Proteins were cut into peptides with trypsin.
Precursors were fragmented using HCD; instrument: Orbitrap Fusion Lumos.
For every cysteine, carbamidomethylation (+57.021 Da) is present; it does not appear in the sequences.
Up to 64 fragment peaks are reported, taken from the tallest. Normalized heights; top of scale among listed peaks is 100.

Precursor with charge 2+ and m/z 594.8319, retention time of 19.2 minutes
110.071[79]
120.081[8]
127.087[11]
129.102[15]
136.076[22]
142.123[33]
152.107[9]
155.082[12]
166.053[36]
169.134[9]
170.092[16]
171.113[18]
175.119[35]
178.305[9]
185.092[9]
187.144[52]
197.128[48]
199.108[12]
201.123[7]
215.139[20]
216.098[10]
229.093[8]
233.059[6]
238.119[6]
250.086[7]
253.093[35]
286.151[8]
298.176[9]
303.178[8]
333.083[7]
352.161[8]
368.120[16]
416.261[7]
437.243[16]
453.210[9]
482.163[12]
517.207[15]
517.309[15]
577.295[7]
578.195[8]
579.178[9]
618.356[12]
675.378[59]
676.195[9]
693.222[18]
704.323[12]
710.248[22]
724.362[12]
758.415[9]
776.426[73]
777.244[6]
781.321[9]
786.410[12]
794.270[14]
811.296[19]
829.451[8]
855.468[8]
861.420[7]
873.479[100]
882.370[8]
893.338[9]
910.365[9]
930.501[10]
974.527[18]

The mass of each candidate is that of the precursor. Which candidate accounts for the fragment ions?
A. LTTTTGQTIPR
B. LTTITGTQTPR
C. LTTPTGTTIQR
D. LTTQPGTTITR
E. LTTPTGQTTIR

C
Match counts for b and y ions: 5 for A, 5 for B, 11 for C, 5 for D and 8 for E.

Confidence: secure
Marked peaks:
- y1, 175.119
- y2, 303.178
- y3, 416.261
- y4, 517.309
- y5, 618.356
- y6, 675.378
- y7, 776.426
- y8, 873.479
- y8++, 437.243
- y9, 974.527
- b2, 215.139
- y2-NH3, 286.151
- y7-H2O, 758.415
- y8-H2O, 855.468
- b2-H2O, 197.128
- b3-H2O, 298.176
- a2, 187.144
- int(TP-CO), 171.113
- int(TP), 199.108